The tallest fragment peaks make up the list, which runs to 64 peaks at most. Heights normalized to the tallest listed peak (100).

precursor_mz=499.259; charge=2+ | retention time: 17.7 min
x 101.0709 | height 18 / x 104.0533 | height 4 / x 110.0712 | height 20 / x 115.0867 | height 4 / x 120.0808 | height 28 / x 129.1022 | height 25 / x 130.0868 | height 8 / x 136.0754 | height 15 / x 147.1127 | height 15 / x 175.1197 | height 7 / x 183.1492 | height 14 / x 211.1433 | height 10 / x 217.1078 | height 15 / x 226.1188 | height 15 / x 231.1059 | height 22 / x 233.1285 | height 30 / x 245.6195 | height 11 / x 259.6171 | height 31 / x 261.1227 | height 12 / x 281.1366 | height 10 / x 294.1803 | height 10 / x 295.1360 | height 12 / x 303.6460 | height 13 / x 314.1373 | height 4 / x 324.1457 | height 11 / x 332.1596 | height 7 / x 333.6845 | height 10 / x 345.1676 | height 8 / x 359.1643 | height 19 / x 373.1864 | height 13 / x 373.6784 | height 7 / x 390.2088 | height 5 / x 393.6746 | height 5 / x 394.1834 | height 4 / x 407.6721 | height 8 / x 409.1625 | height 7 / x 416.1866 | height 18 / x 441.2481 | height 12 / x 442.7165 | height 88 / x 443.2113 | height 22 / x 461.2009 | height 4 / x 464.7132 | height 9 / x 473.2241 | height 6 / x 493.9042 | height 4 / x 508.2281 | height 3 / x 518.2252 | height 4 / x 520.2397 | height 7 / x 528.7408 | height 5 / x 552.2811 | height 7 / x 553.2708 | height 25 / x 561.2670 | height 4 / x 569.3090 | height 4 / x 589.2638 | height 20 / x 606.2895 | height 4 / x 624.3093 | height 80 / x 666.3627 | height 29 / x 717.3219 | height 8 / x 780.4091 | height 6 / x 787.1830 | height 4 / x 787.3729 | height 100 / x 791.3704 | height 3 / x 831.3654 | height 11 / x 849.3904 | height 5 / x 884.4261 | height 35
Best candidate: LPYAYNTR, near certain, 99%
Chemical formula: C46H68N12O13 | Calculated monoisotopic mass: 996.5029 Da | Backbone bonds with an ion: 6 of 7 | Source protein: ATP:guanido phosphotransferase (Amuc_0058, B2ULB5) | Residues: 151-158 | Measured neutral mass: 996.503 Da
Peaks accounted for: 136.0754 immonium Y; 175.1197 y1; 183.1492 a2; 211.1433 b2; 233.1285 int. PY-CO; 261.1227 int. PY; 332.1596 int. PYA; 373.1864 y3-NH3; 390.2088 y3; 442.7165 y7²⁺; 553.2708 y4; 624.3093 y5; 787.3729 y6; 884.4261 y7
Likely interfering peptide: HWHGAQNPQFFK, charge 3, m/z 499.58; its peaks: 147.1127 y1; 294.1803 y2; 324.1457 b2; 441.2481 y3; 461.2009 b3; 518.2252 b4; 569.3090 y4; 589.2638 b5; 666.3627 y5; 717.3219 b6; 831.3654 b7

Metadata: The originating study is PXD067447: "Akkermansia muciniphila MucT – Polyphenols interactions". The sample was obtained from Akkermansia muciniphila ATCC BAA-835. Sample conditions: strain: MucT (ATCC BAA-835); material: cells; medium: basal medium; treatment: vehicle control; time: 21 h. Protease: trypsin. MS2 spectra: HCD, acquired on Orbitrap Exploris 480.